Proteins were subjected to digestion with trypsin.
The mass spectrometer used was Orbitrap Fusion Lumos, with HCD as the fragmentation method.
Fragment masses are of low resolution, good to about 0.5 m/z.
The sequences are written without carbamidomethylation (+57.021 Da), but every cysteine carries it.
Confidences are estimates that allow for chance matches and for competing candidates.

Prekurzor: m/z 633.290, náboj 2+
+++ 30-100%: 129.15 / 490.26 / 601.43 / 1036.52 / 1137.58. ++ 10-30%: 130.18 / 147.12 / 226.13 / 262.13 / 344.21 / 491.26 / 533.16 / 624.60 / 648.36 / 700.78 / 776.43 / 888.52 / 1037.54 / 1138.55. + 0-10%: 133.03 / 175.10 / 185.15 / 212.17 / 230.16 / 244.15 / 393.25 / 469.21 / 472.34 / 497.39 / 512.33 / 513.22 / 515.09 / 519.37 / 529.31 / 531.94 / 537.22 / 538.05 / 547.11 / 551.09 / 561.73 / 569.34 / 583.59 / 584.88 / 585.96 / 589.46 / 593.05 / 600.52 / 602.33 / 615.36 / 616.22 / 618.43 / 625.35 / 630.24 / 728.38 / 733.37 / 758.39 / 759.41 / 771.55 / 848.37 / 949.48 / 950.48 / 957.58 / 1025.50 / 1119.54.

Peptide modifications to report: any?
Negative.

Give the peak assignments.
* 129.15 = y(1)-18
* 490.26 = y(4)
* 601.43 = y(5)-17
* 1137.58 = y(10)
* 1036.52 = y(9)
* 262.13 = y(2)
* 624.60 = parent-18^2+
* 1138.55 = y(10) isotope
* 491.26 = y(4) isotope
* 1037.54 = y(9) isotope
* 147.12 = y(1)
* 648.36 = b(6)
* 776.43 = b(7)
* 244.15 = y(2)-18
* 1119.54 = b(10)
* 949.48 = y(8)
* 733.37 = y(6)
* 472.34 = y(4)-18
* 602.33 = y(5)-17 isotope
* 618.43 = y(5)
* 569.34 = y(10)^2+
* 393.25 = y(3)
* 758.39 = b(7)-18
* 848.37 = y(7)
* 230.16 = b(2)
* 212.17 = b(2)-18

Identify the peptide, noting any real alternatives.
KTSTDDQPMDK [99%]

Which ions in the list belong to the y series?
y1, y2, y3, y4, y5, y6, y7, y8, y9 and y10.